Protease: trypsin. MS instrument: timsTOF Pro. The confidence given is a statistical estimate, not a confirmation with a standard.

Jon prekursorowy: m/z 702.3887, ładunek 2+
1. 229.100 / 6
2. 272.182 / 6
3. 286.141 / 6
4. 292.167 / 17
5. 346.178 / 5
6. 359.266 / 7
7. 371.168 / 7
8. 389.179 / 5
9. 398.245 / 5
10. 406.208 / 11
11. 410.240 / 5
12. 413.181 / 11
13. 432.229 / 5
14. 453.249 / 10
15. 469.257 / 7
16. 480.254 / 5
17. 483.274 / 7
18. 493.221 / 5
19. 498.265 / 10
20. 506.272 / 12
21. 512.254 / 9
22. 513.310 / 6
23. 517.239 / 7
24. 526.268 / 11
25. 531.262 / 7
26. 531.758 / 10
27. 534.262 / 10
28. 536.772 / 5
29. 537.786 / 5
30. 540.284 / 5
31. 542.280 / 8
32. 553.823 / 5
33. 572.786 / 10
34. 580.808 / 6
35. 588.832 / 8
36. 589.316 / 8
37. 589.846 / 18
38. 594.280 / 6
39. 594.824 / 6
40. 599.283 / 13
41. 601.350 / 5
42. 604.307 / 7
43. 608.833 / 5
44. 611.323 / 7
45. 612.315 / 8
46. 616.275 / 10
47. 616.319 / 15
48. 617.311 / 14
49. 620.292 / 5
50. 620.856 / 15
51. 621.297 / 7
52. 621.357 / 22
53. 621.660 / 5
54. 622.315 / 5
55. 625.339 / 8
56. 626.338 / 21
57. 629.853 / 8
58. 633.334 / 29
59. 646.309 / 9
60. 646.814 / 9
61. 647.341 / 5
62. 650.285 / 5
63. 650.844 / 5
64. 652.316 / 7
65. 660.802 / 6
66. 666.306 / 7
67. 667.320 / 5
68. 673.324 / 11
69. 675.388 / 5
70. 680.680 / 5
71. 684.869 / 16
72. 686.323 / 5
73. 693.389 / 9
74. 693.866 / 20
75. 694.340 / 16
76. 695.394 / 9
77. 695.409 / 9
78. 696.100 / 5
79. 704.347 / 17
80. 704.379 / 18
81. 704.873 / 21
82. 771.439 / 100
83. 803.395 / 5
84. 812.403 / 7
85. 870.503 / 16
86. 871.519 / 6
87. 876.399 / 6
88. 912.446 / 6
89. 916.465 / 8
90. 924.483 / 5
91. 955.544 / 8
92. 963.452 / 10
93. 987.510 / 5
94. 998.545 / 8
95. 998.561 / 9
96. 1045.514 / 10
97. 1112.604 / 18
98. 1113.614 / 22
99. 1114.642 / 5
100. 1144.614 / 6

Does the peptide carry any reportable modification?
No, none to report.

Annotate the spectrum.
y3 +VIK (359.27) | y6 +PWE (771.44) | y7 +V (870.50) | y8 +Q (998.56) | y9 +N (1112.60) | y10²⁺ +K (620.86) | b2 +YK (292.17) | b3 +N (406.21) | b4 +Q (534.26) | b5 +V (633.33) | b7 +PW (916.47) | b8 +E (1045.51) | b9²⁺ +V (572.79) | b3-NH3 (389.18) | b4-NH3 (517.24) | b5-NH3 (616.32) | a4 (506.27) | p-H2O²⁺ (693.39) | p-NH3²⁺ (693.87) | internal-PWE (413.18) | y10²⁺ isotope (621.36) | y9 isotope (1113.61)

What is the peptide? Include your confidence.
- YKNQVPWEVIK (confidence 0.99)

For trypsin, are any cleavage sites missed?
Count: 1. Location: after K2.

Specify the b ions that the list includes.
b2, b3, b4, b5, b7, b8 and b9.

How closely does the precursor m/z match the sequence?
Theoretical m/z 702.3877; mass error +1.4 ppm.